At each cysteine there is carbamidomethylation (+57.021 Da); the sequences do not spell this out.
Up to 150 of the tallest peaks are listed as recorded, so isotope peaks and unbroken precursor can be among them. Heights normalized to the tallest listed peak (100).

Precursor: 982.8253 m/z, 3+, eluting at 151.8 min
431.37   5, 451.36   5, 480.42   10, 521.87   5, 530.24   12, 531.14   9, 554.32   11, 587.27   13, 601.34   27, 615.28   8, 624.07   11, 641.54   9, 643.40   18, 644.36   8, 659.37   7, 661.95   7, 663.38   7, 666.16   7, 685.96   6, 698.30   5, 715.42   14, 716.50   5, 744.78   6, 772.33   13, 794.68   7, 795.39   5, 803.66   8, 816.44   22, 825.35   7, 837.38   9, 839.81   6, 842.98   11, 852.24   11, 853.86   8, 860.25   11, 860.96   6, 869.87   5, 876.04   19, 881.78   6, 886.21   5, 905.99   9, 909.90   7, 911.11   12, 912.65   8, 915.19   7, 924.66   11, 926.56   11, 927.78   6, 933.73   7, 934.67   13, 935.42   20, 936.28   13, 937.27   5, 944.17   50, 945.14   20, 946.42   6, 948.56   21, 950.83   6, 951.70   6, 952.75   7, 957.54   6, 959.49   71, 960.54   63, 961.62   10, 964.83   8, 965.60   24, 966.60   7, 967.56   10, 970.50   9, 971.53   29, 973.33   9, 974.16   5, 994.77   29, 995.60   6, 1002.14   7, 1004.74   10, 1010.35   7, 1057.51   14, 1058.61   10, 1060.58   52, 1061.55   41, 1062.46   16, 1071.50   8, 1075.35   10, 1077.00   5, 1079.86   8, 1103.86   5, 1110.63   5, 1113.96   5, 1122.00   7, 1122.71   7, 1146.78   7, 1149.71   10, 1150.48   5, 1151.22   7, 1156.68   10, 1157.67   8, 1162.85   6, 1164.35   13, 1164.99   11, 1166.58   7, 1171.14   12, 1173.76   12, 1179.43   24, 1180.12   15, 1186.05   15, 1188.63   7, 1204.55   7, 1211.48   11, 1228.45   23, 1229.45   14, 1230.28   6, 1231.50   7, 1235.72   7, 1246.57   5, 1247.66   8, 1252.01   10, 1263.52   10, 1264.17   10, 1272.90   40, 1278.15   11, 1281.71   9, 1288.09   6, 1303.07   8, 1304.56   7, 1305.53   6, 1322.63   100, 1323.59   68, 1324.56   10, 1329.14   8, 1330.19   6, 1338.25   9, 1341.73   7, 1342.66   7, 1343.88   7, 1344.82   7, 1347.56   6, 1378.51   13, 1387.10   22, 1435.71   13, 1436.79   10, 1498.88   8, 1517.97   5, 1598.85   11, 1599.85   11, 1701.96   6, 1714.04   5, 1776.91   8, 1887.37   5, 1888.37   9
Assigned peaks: 959.49 = y8; 1060.58 = y9; 944.17 = b18²⁺; 1061.55 = y9 isotope; 994.77 = b19²⁺; 601.34 = y5; 715.42 = y6; 1173.76 = b22²⁺; 624.07 = y10²⁺; 860.25 = y15²⁺; 554.32 = b6-H2O; 480.42 = y8²⁺; 1341.73 = b13; 1342.66 = b13 isotope; 716.50 = y6 isotope; 1246.57 = y10
Best match: SGQISVNELQTALSNGTWTPFNPETVR (confidence 90%)
Mods: none
Precursor mass error: +0.7 ppm
Backbone bonds with an ion: 7 of 26
Order not fixed by the main ion series: S1-A12, S14-T17, P20-F21, P23-R27

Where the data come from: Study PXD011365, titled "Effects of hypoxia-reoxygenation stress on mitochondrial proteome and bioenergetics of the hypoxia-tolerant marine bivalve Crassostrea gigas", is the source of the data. The sample was prepared from Magallana gigas. Experimental condition: material: gill mitochondria; extract: phosphoprotein-enriched mitochondrial proteins. The peptides come from proteins digested with trypsin. Fragmentation: CID. Expect fragment mass errors of up to 0.5 m/z.